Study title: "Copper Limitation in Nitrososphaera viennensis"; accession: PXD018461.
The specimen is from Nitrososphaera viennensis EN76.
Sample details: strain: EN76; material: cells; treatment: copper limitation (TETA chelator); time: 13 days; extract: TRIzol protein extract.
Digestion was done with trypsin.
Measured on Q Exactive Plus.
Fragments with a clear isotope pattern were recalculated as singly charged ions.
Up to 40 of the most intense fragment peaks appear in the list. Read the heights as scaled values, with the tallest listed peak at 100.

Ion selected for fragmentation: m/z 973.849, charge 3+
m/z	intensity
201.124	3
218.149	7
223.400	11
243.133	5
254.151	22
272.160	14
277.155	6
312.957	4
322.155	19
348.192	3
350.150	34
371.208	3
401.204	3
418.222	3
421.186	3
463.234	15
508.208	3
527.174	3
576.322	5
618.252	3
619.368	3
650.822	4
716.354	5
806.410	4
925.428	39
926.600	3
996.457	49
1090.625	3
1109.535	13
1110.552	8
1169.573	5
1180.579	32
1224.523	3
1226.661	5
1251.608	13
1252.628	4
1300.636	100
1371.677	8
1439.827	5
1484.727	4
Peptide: ISALESDLARLKEELAALAGSSEFAEAK (90%)
Elemental formula: C127H211N33O45; Monoisotopic mass: 2918.5237 Da; Intensity explained: 45%; Bonds covered: 10 of 27
Fragment assignments: 201.124 -> b2+, 218.149 -> y2+, 243.133 -> int LE, 254.151 -> b3-H2O+, 272.160 -> b3+, 401.204 -> y4-NH3+, 418.222 -> y4+, 576.322 -> b11-H2O++, 716.354 -> b7+, 925.428 -> y9+, 996.457 -> y10+, 1109.535 -> y11+, 1180.579 -> y12+, 1251.608 -> y13+